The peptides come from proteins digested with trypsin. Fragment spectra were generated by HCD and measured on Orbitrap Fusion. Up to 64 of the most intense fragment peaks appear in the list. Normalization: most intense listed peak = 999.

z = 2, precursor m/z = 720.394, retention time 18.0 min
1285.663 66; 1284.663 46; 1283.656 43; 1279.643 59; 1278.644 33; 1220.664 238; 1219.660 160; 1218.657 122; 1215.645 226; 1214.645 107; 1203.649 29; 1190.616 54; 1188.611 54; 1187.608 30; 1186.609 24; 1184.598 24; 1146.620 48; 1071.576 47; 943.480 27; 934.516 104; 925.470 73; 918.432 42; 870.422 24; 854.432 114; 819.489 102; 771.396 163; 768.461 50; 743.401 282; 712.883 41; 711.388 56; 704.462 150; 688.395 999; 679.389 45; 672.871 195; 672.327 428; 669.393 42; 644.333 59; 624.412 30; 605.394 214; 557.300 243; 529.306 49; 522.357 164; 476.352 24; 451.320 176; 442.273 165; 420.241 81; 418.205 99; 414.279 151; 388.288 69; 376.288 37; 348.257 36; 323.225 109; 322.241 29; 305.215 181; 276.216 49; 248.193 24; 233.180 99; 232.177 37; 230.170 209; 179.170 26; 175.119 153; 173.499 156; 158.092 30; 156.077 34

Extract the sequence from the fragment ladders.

The precursor at m/z 720.394 with charge 2+ has a neutral mass of 1438.773 Da.

Reading from the C-terminal end, the y series starts at water plus a proton (19.018):
y1 451.320: +432.302 = K(+304.21)
y2 522.357: +71.037 = A
y3 669.393: +147.036 = M(+15.99)
y4 768.461: +99.068 = V
From the last y ion to the intact peptide (MH+): 671.32 = unidentified residues

In the b series, reading runs from the N-terminus and begins at a proton (1.007):
b1 442.273: +441.266 = H with the terminal +304.21
b2 557.300: +115.027 = D
b3 672.327: +115.027 = D
b4 771.396: +99.069 = V
b5 918.432: +147.036 = M(+15.99)
Last b ion to MH+ minus water: 503.34 = a gap (could be A + K(+304.21), in either order)

Sequence matched: [TMTpro]-HDDVM[Oxidation]AK[TMTpro] (theoretical mass 1438.774 Da).

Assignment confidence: confident, 99%
Peak annotations: {"451.320": "y1", "522.357": "y2", "669.393": "y3", "768.461": "y4", "442.273": "b1", "557.300": "b2", "672.327": "b3", "771.396": "b4", "918.432": "b5", "605.394": "y3-CH4SO", "704.462": "y4-CH4SO", "819.489": "y5-CH4SO", "934.516": "y6-CH4SO", "854.432": "b5-CH4SO", "925.470": "b6-CH4SO", "414.279": "a1", "529.306": "a2", "644.333": "a3", "743.401": "a4", "688.395": "precursor-CH4SO++", "711.388": "precursor-H2O++", "305.215": "intact tag"}